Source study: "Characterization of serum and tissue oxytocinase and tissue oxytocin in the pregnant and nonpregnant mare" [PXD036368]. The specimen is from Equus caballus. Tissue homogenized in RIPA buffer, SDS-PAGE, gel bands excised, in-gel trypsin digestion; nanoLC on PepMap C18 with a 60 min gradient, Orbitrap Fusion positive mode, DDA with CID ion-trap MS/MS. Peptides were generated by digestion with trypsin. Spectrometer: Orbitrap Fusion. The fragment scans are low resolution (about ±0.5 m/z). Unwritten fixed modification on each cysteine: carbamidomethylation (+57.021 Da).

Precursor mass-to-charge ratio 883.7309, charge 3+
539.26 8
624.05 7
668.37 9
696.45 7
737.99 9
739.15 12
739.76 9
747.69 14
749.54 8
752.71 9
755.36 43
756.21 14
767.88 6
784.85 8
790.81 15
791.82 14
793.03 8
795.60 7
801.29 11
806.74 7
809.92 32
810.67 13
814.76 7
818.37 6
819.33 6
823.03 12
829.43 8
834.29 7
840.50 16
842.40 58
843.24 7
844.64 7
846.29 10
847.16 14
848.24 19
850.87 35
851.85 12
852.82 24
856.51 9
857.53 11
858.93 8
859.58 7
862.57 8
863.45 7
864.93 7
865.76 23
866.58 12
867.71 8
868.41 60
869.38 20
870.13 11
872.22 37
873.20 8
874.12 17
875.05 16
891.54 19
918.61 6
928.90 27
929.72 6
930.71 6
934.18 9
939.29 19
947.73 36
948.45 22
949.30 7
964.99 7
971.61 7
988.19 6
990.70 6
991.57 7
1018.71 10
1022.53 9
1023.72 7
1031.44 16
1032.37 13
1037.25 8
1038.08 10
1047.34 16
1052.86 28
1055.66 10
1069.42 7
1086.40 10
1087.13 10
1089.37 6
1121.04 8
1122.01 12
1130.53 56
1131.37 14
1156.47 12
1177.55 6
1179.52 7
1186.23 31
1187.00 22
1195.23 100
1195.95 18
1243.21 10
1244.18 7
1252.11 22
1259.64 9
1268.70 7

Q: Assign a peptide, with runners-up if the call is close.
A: LFEGENEHLSSM(ox)NNYLSETYQK
Match confidence: confident, 99%

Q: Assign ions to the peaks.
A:
539.26	y4
668.37	y5
755.36	y6
868.41	y7
1031.44	y8
1259.64	y10
790.81	y13 2+
1130.53	y19 2+
1195.23	y20 2+
1268.70	y21 2+
819.33	b7
1069.42	b9
1156.47	b10
752.71	b13 2+
809.92	b14 2+
891.54	b15 2+
947.73	b16 2+
991.57	b17 2+
1252.11	b21 2+
756.21	y6 13C
869.38	y7 13C
1032.37	y8 13C